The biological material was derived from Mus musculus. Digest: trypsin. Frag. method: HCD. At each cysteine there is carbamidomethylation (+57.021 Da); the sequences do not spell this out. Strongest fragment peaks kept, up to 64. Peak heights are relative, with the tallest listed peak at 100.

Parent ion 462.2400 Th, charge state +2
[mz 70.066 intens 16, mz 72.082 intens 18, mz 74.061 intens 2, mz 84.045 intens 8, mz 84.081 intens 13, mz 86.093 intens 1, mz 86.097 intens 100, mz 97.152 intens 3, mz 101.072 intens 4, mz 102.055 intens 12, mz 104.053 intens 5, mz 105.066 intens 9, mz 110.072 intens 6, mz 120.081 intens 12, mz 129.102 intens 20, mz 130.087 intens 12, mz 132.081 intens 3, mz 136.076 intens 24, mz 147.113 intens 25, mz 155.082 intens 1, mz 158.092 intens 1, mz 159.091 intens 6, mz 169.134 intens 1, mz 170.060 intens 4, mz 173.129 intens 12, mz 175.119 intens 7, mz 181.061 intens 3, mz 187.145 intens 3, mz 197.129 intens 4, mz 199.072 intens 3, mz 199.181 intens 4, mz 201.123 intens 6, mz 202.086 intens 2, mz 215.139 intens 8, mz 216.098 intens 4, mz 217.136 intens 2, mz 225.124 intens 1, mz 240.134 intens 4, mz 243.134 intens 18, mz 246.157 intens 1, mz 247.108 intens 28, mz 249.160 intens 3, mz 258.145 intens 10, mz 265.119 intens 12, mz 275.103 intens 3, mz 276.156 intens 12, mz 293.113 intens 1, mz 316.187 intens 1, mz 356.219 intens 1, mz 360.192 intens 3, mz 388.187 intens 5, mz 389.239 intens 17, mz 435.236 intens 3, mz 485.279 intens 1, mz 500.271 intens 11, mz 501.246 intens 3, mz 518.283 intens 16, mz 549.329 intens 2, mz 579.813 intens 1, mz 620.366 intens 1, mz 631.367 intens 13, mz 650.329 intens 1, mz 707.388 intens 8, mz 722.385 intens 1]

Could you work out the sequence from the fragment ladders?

Precursor record: m/z 462.2400 | charge 2+ | neutral mass 922.465 Da.

y series, C-terminal end first, starting from the mass of water plus a proton (19.018):
y1 147.113: +128.095 = K
y2 276.156: +129.043 = E
y3 389.239: +113.083 = L/I
y4 518.283: +129.044 = E
y5 631.367: +113.084 = L/I
From the end of the y ladder to the whole peptide (MH+): 292.11 = a mass that would fit E + Y

These singly charged ions give only part of the sequence: (292.11 Da)LELEK. Leu and Ile weigh the same, so both are written L.

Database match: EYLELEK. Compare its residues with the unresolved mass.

EY accounts for the 292.11 gap (calc. 292.106).
The peptide's calculated mass is 922.465 Da.

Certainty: 99%
Ion assignments: y1 +K = 147.113 | y2 +E = 276.156 | y3 +L = 389.239 | y4 +E = 518.283 | y5 +L = 631.367 | y5++ = 316.187 | b2 +EY = 293.113 | y1-H2O = 129.102 | y1-NH3 = 130.087 | y2-H2O = 258.145 | y4-H2O = 500.271 | b2-H2O = 275.103 | b3-H2O = 388.187 | a1 = 102.055 | a2 = 265.119 | internal LE-CO = 215.139 | internal LE-H2O = 225.124 | internal LE = 243.134 | internal LEL = 356.219 | imm. E-H2O = 84.045 | imm. K-NH3 = 84.081 | imm. L/I = 86.097 | imm. Y = 136.076